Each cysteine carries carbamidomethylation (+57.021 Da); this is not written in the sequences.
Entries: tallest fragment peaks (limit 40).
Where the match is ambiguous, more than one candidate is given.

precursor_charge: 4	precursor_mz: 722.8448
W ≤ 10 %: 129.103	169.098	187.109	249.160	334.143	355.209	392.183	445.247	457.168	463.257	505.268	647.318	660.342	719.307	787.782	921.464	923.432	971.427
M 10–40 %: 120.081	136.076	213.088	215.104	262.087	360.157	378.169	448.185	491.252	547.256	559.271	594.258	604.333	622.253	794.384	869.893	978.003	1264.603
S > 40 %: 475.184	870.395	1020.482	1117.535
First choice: VDYILSVM(ox)NVPDFDFPPEFYEHAK (confidence 99%)
Elemental formula: C136H190N28O40S | Calculated mass: 2887.3415 Da | Cleavages seen: 12 of 23 | Protein match: Guanine nucleotide-binding protein G(s) subunit alpha isoforms short (GNAS, P63092) | Location: 128-151
Annotation:
m/z 1117.54: y9+
m/z 475.18: internal PDFD
m/z 1020.48: y8+
m/z 870.40: y14++ iso1
m/z 559.27: y9++
m/z 622.25: internal PDFDF
m/z 869.89: y14++
m/z 136.08: Imm-Y
m/z 378.17: b3+
m/z 120.08: Imm-F
m/z 213.09: internal PD
m/z 215.10: b2+
m/z 491.25: b4+
m/z 262.09: internal M(ox)N
m/z 360.16: b3-H2O+
m/z 1264.60: y10+
m/z 794.38: y6+
m/z 448.19: internal SVM(ox)N
m/z 604.33: b5+
m/z 463.26: a4+
m/z 187.11: a2+
m/z 392.18: internal DYI
m/z 505.27: internal DYIL
m/z 129.10: y1-H2O+
m/z 355.21: y3+
m/z 647.32: y5+
m/z 334.14: internal SVM(ox)
m/z 719.31: internal PDFDFP
m/z 923.43: y7+

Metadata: The specimen is from Homo sapiens. The proteins underwent trypsin digestion. For these spectra the fragmentation method was HCD.